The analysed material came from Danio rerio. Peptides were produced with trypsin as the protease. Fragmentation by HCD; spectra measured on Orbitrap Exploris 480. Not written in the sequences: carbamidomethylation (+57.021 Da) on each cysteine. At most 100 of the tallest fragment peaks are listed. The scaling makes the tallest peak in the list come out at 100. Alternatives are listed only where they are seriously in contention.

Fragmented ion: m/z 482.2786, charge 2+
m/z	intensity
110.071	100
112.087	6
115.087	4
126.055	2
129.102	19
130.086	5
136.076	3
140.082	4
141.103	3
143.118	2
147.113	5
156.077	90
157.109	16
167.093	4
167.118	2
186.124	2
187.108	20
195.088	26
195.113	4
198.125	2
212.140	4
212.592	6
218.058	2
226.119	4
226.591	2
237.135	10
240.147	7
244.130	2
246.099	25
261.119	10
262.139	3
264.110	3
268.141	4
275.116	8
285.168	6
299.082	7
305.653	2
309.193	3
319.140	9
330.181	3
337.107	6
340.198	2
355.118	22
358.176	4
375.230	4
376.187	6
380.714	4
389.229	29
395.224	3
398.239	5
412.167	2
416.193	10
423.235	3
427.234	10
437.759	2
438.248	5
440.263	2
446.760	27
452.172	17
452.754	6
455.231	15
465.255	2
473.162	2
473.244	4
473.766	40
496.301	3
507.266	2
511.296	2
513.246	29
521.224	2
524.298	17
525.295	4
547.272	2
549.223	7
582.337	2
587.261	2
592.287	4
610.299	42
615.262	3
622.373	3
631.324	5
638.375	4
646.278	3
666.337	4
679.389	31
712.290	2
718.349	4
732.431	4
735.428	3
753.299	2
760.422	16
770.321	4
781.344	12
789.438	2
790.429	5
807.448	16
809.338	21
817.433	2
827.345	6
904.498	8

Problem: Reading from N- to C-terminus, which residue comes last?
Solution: Alanine (A)

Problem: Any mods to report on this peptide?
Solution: No, there is none to report.

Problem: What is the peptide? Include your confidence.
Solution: RQPAAPRPA
Confidence in the match: 99%

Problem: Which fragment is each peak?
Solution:
187.108	y(2)
440.263	y(4)
511.296	y(5)
582.337	y(6)
679.389	y(7)
340.198	y(7)++
807.448	y(8)
285.168	b(2)
524.298	b(5)
389.229	b(7)++
437.759	b(8)++
423.235	y(4)-NH3
790.429	y(8)-NH3
268.141	b(2)-NH3
507.266	b(5)-NH3
760.422	b(7)-NH3
380.714	b(7)-NH3++
496.301	a(5)
473.766	precursor-NH3++
112.087	immonium R-NH3

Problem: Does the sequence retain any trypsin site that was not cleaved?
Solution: 1 skipped, after R1.